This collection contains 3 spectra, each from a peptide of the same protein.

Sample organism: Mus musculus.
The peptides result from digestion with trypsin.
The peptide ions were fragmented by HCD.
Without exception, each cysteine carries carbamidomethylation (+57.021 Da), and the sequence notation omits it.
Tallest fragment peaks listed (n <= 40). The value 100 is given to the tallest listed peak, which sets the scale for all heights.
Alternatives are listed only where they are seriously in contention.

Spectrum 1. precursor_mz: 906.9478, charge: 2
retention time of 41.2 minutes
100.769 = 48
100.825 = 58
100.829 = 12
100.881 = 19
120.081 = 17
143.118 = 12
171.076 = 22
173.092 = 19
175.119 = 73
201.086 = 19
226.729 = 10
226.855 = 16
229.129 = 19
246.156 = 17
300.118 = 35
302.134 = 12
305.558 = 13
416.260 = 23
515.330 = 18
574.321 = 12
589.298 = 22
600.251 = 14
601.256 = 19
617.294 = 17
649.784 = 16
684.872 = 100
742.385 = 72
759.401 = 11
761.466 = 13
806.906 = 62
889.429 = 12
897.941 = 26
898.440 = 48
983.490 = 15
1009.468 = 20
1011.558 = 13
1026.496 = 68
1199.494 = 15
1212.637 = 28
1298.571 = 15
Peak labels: [(120.081, "imm F"), (173.092, "a2"), (175.119, "y1"), (201.086, "b2"), (229.129, "y2-NH3"), (246.156, "y2"), (302.134, "a3"), (416.260, "y4"), (515.330, "y5"), (600.251, "b10^2"), (601.256, "b5"), (649.784, "b11^2"), (684.872, "y12^2"), (742.385, "y13^2"), (761.466, "y7"), (806.906, "y14^2"), (897.941, "prec-H2O^2"), (898.440, "prec-NH3^2"), (1011.558, "y9"), (1199.494, "b10"), (1212.637, "y11"), (1298.571, "b11")]
Peptide: AEEDRSNSYFVVAVAR - 99%

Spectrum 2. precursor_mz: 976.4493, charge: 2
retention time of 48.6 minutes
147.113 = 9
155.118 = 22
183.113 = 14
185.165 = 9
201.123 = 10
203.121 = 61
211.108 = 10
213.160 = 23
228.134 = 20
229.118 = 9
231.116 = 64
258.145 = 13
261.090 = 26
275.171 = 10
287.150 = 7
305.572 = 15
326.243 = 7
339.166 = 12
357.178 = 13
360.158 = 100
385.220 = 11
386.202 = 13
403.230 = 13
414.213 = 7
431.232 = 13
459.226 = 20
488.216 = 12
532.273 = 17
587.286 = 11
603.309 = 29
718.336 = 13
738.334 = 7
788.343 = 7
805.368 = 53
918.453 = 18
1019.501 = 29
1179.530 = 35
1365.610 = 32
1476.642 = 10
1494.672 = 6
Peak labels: [(147.113, "y1"), (183.113, "int. IS-H2O"), (201.123, "int. IS"), (203.121, "a2"), (211.108, "int. EV-H2O"), (228.134, "int. VQ"), (229.118, "int. EV"), (231.116, "b2"), (258.145, "y2-NH3"), (261.090, "int. ME"), (275.171, "y2"), (339.166, "int. EVQ-H2O"), (357.178, "int. EVQ"), (360.158, "b3"), (385.220, "y3-H2O"), (386.202, "y3-NH3"), (403.230, "y3"), (414.213, "int. VQW"), (431.232, "a4"), (459.226, "b4"), (488.216, "int. MEVQ"), (532.273, "y4"), (587.286, "b5"), (603.309, "y5"), (718.336, "y6"), (738.334, "y12-H2O^2"), (788.343, "y7-NH3"), (805.368, "y7"), (918.453, "y8"), (1019.501, "y9"), (1179.530, "y10"), (1365.610, "y11"), (1476.642, "y12-NH3")]
Peptide: VMEVQWCTISDAEQQK - 99%

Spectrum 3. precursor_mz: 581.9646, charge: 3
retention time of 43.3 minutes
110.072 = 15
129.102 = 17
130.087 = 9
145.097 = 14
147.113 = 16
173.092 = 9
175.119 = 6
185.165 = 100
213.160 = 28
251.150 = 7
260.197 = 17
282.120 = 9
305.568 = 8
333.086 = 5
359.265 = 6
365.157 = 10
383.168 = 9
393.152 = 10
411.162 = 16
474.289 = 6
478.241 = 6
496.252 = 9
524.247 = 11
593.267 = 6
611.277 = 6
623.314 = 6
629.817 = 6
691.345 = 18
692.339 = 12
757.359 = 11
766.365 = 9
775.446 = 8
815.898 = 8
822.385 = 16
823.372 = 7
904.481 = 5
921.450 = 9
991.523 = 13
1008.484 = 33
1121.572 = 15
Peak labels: [(110.072, "imm H"), (129.102, "y1-H2O"), (130.087, "y1-NH3"), (147.113, "y1"), (185.165, "a2"), (213.160, "b2"), (251.150, "int. HL"), (260.197, "y2"), (282.120, "int. SGH"), (333.086, "int. GCD"), (359.265, "y3"), (411.162, "int. ESGH"), (474.289, "y4"), (623.314, "b6"), (629.817, "y11^2"), (691.345, "y6"), (757.359, "y14-H2O^2"), (766.365, "y14^2"), (815.898, "y15^2"), (822.385, "y7"), (904.481, "b9-H2O"), (921.450, "y8"), (1008.484, "y9"), (1121.572, "y10")]
Peptide: LVESGHLSVMGCDVLK - 99%

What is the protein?
Melanotransferrin (Meltf, Q9R0R1).

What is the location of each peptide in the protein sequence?
VMEVQWCTISDAEQQK (20-35), LVESGHLSVMGCDVLK (147-162), AEEDRSNSYFVVAVAR (443-458).

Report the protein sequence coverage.
The protein has 738 residues and they cover 48 of them (7%).